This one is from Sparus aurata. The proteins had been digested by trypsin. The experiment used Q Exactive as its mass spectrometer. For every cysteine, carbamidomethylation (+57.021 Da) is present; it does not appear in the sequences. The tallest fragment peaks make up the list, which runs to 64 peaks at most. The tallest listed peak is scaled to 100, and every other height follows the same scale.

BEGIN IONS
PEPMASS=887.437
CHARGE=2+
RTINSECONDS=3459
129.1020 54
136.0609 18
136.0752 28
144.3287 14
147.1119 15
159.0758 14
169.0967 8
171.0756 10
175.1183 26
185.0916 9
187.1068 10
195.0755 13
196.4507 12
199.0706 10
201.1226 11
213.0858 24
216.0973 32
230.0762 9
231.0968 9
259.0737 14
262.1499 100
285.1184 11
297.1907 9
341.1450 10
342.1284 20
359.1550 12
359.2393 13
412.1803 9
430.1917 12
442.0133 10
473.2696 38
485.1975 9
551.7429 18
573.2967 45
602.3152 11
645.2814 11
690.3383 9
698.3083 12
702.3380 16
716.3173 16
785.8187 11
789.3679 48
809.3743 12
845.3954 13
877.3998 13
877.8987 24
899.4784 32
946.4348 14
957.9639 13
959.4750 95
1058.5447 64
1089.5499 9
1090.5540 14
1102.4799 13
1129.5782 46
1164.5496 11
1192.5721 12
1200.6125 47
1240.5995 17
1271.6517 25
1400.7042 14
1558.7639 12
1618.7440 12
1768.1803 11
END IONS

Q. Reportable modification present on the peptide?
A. No.

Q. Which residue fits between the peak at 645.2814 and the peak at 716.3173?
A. A difference of 71.0359 is observed; it matches alanine (A), residue mass 71.0371.

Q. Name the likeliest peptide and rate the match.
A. SQSAEAAAVAVSEPVDSR (confident)

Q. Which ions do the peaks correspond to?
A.
ion	m/z
y2	262.15
y9	959.48
y10	1058.54
y7	789.37
y12	1200.61
y11	1129.58
y5	573.30
b2	216.10
y1	175.12
y13	1271.65
y6	702.34
b8	716.32
y14	1400.70
internal-SA	159.08
b8-H2O	698.31
internal-SAEA	359.16
y16	1558.76
b3-H2O	285.12
b7	645.28
b2-NH3	199.07
internal-VS	187.11
b5-H2O	485.20
internal-VS-H2O	169.10

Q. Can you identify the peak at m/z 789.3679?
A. The m/z 789.3679 peak is y7, meaning the last 7 residues (SEPVDSR), charge 1+.

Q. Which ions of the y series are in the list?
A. y1, y2, y5, y6, y7, y9, y10, y11, y12, y13, y14 and y16.

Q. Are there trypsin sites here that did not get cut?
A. It has none.